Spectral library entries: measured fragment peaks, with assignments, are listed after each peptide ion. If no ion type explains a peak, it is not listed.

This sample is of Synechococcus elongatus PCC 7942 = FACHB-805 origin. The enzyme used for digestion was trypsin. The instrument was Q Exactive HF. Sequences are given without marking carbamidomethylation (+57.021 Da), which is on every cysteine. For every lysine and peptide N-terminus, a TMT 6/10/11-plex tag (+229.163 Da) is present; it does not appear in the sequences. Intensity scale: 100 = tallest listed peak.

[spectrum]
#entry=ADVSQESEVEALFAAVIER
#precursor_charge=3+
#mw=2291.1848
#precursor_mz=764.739
Peak m/z;Relative intensity;label
120.081;42;Imm-F
158.092;10;y1-NH3+
175.119;79;y1+
199.071;41;ES-H2O internal
201.087;14;EA internal
201.123;16;EV-CO internal
217.082;25;ES internal
219.113;12;FA internal
229.118;36;EV internal
230.170;35;intact tag
242.150;12;AAV internal
243.134;10;IE internal
258.108;9;QE internal
287.135;15;y2-NH3+
290.150;17;FAA internal
300.155;12;VEA internal
301.207;8;b1+
304.162;14;y2+
332.197;10;ALF internal
400.219;13;y3-NH3+
403.234;8;y7++
416.234;48;b2+
417.246;21;y3+
515.303;66;b3+
516.313;31;y4+
584.324;24;b4-H2O+
587.351;44;y5+
602.334;56;b4+
658.388;58;y6+
702.399;11;a5+
712.382;13;b5-H2O+
730.393;68;b5+
805.457;100;y7+
831.442;9;a6+
859.436;60;b6+
918.540;38;y8+
928.457;24;b7-H2O+
946.469;25;b7+
989.578;43;y9+
1047.516;13;a8+
1057.500;17;b8-H2O+
1075.510;74;b8+
1118.621;44;y10+
1174.580;8;b9+
1217.689;13;y11+
Confidence in the match: near certain, 99%

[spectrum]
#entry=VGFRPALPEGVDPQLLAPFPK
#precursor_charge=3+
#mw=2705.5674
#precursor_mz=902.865
Peak m/z;Relative intensity;label
120.081;9;Imm-F
141.102;3;PA-CO internal
169.097;5;PA internal
183.149;3;LP-CO internal
198.124;3;PQ-CO internal
211.144;3;LP internal
213.087;3;DP internal
217.134;10;PF-CO internal
226.119;17;PQ internal
227.103;4;PE internal
230.170;41;intact tag
237.168;3;y2++
245.129;5;PF internal
284.124;3;PEG internal
301.244;4;a1+
329.239;6;b1+
339.203;9;PQL internal
341.145;3;DPQ internal
376.276;18;y1+
473.329;100;y2+
498.219;4;PEGVD internal
598.854;5;b9++
620.397;9;y3+
627.365;5;b10++
672.401;3;b4-NH3+
676.899;4;b11++
689.430;3;b4+
717.450;37;y4+
725.406;3;b12-H2O++
734.412;63;b12++
782.939;5;b13++
788.487;12;y5+
840.494;4;b6-NH3+
846.968;22;b14++
942.609;4;a7+
953.577;5;b7-NH3+
970.604;4;b7+
1196.698;3;b9+
1253.726;3;b10+
1324.795;6;a11+
1352.792;3;b11+
1467.817;20;b12+
Confidence in the match: near certain, 99%

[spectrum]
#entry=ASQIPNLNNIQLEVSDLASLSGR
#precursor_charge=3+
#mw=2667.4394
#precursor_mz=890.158
Peak m/z;Relative intensity;label
158.093;7;y1-NH3+
175.119;27;y1+
230.170;100;intact tag
388.239;6;b2+
516.299;32;b3+
519.290;6;y5+
601.387;11;a4+
629.382;48;b4+
703.411;12;y7+
840.479;11;b6+
905.469;10;y9+
1004.538;7;y10+
1133.586;17;y11+
1246.664;10;y12+
Confidence in the match: near certain, 99%